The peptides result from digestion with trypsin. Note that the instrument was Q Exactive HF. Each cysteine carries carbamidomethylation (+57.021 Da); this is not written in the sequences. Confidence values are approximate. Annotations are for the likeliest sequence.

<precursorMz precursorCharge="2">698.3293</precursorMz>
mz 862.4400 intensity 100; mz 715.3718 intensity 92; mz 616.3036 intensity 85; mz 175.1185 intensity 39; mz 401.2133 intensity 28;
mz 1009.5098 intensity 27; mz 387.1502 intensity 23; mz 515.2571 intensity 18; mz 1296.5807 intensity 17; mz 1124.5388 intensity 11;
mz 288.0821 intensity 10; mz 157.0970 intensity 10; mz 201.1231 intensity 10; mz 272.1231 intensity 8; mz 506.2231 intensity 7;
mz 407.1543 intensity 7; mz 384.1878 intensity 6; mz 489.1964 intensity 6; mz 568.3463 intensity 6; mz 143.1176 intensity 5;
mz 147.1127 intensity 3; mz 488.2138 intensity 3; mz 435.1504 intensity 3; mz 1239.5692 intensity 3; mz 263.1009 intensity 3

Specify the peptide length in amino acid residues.
12 amino acid residues.

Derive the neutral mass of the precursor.
1394.644 Da, calculated as (m/z − 1.00728) × 2.

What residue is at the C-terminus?
Arginine, i.e. R.

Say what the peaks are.
157.10 is b2, 175.12 is y1, 201.12 is int. VT, 263.10 is int. DF, 272.12 is b3, 288.08 is int. GDD, 384.19 is y3-17, 387.15 is b4, 401.21 is y3, 435.15 is int. GDDF, 515.26 is y4, 616.30 is y5, 715.37 is y6, 862.44 is y7, 1009.51 is y8, 1124.54 is y9, 1239.57 is y10, 1296.58 is y11

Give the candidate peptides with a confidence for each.
VGDDFFVTNPER
Confidence in the match: firm

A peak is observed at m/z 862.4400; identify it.
Peak at m/z 862.4400, assigned y7: the last 7 residues (FVTNPER), charge 1+.

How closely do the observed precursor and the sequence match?
The mass error is -1.9 ppm, as the calculated m/z is 698.3306.

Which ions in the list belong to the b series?
b2, b3 and b4.

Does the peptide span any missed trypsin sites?
Zero missed sites.